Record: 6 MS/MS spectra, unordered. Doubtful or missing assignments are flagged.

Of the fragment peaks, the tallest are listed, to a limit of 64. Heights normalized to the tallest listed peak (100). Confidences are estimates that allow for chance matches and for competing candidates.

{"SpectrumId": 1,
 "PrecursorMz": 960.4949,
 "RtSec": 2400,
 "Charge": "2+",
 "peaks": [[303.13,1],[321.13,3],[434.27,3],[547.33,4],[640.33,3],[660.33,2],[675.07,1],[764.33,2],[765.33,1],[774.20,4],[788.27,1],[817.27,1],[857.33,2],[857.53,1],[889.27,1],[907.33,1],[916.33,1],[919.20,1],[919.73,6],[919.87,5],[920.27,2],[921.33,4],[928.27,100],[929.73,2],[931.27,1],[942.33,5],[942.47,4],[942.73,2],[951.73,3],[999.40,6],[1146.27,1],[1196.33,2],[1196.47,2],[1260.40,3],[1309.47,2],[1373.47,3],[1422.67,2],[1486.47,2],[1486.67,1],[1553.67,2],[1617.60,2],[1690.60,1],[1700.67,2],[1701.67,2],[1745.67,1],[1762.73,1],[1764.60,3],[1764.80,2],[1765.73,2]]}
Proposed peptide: [+304.2071]-EILNM[+15.9949]PNLNEEQR (very likely)
Chemical formula: C74[13C]7H135N21[15N]2O28S
Protein: Immunoglobulin G-binding protein A (spa, P38507)
Precursor neutral mass: 1918.975 Da
Cleavage: one end was not made by the enzyme
Annotated peaks: y8 at 999.40, b5 at 921.33, b2 at 547.33, b4 at 774.20, b1 at 434.27, y11 at 1373.47, y10 at 1260.40, b3 at 660.33, y12 at 1486.47

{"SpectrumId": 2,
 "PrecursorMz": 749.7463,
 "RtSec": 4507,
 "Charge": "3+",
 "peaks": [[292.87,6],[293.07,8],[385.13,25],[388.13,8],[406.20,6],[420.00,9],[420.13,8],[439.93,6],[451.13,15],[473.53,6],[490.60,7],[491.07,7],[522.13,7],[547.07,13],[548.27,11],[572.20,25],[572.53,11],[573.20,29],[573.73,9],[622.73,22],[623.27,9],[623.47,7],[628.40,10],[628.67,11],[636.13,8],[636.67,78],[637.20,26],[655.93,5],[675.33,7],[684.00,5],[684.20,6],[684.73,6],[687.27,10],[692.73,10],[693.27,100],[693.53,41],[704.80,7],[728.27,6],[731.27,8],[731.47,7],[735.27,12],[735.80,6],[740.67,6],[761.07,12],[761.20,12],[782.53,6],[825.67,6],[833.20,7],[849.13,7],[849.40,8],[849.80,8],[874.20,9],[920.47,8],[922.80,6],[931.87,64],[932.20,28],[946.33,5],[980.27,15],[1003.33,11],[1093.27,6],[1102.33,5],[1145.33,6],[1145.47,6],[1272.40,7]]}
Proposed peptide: none found
Precursor neutral mass: 2246.217 Da

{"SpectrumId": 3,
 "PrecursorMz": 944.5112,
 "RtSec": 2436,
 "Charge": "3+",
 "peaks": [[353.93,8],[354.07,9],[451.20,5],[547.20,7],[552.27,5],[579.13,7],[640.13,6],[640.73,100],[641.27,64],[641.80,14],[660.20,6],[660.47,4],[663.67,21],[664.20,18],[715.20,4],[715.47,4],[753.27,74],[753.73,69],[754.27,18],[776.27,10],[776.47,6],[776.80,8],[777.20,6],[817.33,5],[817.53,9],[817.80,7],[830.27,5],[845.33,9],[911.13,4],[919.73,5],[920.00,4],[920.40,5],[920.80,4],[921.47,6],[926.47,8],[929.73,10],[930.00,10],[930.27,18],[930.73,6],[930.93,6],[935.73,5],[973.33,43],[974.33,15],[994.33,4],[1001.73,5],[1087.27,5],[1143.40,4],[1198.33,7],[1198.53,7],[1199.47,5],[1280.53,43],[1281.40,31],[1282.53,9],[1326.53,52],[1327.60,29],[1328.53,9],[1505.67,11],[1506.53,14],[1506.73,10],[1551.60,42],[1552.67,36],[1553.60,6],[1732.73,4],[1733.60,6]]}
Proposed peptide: [+304.2071]-K[+114.0317]IGQQPQQPGAPPQQDYTK[+304.2071] (very likely)
Chemical formula: C113[13C]14H201N29[15N]4O39
Protein: Far upstream element-binding protein 2 (KHSRP, Q92945)
Precursor neutral mass: 2830.512 Da
Annotated peaks: y8 2+ at 640.73, y11 2+ at 753.27, b8 at 1326.53, b5 at 973.33, y8 at 1280.53, b11 at 1551.60, b11 isotope at 1552.67, y8 isotope at 1281.40, b8 isotope at 1327.60, b8 2+ at 663.67, y14 2+ at 930.27, b5 isotope at 974.33, y11 at 1505.67, b11 2+ at 776.27, b4 at 845.33, y12 2+ at 817.53, b1 at 547.20, b7 at 1198.53, b2 at 660.20, b7 isotope at 1199.47, y2 at 552.27, y1 at 451.20, y4 at 830.27, y18 2+ at 1143.40, y15 2+ at 994.33, y3 at 715.20

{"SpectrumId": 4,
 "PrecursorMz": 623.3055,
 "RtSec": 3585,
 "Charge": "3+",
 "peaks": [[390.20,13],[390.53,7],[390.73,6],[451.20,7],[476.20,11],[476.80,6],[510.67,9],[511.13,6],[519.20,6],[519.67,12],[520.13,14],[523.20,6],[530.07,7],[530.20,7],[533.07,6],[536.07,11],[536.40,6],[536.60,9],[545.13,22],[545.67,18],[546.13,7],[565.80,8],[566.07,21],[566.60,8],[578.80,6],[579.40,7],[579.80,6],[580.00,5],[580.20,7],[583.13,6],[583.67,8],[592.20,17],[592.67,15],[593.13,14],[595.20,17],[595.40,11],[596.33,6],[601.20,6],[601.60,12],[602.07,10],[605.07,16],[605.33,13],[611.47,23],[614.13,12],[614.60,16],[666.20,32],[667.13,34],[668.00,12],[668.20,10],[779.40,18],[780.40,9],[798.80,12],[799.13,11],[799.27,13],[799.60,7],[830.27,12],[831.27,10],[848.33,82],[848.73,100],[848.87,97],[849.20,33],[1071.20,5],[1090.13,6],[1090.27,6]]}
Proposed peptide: [+304.2071]-DVFLN[+0.9840]GSYN[+0.9840]DYVR (long shot)
Precursor neutral mass: 1866.895 Da
Annotated peaks: y5 at 667.13, b3 at 666.20, y9 2+ at 545.13, b4 at 779.40, b7 2+ at 520.13, y5 isotope at 668.00, y6 at 830.27, b6 2+ at 476.20, y10 2+ at 602.07, b4 isotope at 780.40, b7-H2O 2+ at 510.67, b2 at 519.20, b8 2+ at 601.20

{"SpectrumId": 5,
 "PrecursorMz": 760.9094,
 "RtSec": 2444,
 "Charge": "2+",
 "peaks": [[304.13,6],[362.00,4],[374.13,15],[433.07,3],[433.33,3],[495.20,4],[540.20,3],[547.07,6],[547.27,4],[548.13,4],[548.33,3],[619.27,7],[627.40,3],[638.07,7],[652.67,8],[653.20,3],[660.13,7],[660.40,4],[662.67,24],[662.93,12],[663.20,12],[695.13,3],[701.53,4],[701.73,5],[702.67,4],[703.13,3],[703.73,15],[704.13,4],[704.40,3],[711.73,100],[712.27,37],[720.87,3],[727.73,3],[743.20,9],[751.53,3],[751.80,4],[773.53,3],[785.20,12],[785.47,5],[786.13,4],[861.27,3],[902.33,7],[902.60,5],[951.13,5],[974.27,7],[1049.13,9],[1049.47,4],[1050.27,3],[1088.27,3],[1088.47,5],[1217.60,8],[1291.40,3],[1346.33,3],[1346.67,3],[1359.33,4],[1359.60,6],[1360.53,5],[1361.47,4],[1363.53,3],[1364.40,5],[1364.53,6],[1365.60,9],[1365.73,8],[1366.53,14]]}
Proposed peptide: [+304.2071]-K[+114.0317]LLEGEEER (toss-up)
Precursor neutral mass: 1519.804 Da
Annotated peaks: b7 at 1217.60, b4 at 902.33, y8 at 974.27, b2 at 660.13, y2 at 304.13, b1 at 547.07, b6 at 1088.47, b8 at 1346.67, y3 at 433.07, y7 at 861.27

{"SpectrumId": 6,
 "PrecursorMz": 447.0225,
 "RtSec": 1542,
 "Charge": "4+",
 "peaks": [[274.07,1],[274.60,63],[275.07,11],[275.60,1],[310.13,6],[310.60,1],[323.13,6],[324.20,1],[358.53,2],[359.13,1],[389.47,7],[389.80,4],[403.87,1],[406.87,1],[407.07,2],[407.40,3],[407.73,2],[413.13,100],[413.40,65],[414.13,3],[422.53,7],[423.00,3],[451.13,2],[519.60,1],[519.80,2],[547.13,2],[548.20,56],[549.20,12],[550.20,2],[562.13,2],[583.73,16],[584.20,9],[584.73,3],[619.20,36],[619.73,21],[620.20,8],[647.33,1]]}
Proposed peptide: [+304.2071]-ADGAK[+304.2071]AN[+0.9840]PK[+304.2071] (likely)
Precursor neutral mass: 1784.061 Da
Annotated peaks: y6 3+ at 413.13, y2 2+ or b3 2+ at 274.60, y2 or b3 at 548.20, y6 2+ or b7 2+ at 619.73, y5 2+ at 583.73, b4 2+ at 310.13

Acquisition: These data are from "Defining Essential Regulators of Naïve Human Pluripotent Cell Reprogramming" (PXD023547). This sample is of Homo sapiens origin. Experimental condition: material: pluripotent stem cell chromatin; extract: anti-PCGF3+5 chromatin immunoprecipitation (RIME). The proteins were cleaved with trypsin. Acquisition details: instrument Orbitrap Fusion Lumos, fragmentation CID. MS2 resolution: low (0.5 m/z tolerance).